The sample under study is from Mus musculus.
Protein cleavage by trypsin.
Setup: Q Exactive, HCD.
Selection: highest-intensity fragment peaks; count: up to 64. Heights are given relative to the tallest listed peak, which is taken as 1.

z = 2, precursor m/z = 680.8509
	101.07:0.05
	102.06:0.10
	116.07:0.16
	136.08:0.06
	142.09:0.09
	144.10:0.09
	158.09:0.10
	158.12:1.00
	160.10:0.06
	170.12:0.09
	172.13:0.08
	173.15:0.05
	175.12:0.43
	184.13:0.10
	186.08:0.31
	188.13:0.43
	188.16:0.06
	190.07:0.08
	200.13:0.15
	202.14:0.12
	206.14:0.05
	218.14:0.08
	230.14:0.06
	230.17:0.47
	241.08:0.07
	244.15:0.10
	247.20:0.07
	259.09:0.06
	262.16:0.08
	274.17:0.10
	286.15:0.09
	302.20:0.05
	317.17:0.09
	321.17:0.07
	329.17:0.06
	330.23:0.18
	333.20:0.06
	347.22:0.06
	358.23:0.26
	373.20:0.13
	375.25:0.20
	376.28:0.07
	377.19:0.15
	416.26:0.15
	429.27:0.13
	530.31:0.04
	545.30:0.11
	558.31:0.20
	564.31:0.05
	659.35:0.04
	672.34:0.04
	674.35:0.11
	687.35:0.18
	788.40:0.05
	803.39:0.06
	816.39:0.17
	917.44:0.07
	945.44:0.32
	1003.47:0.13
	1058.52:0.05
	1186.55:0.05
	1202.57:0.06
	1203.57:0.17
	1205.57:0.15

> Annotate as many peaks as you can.
101.07 -> Q immonium; 102.06 -> E immonium; 158.09 -> y1-17; 175.12 -> y1; 230.17 -> intact tag; 286.15 -> y2-17; 330.23 -> a1; 358.23 -> b1; 416.26 -> y3; 429.27 -> b2; 530.31 -> a3; 545.30 -> y4; 558.31 -> b3; 659.35 -> a4; 672.34 -> prec-17^2+; 674.35 -> y5; 687.35 -> b4; 788.40 -> a5; 803.39 -> y6; 816.39 -> b5; 917.44 -> a6; 945.44 -> b6; 1003.47 -> y8; 1058.52 -> b7

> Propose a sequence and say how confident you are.
[TMT6plex]-QAEEEELQR - secure

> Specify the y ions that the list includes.
y1, y3, y4, y5, y6 and y8.

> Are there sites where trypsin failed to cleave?
The peptide contains none.

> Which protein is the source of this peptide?
Rabenosyn-5 (Rbsn, Q80Y56), residues 510 to 518.

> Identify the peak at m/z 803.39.
Ion y6 is the peak at m/z 803.39: the last 6 residues (EEELQR), charge 1+.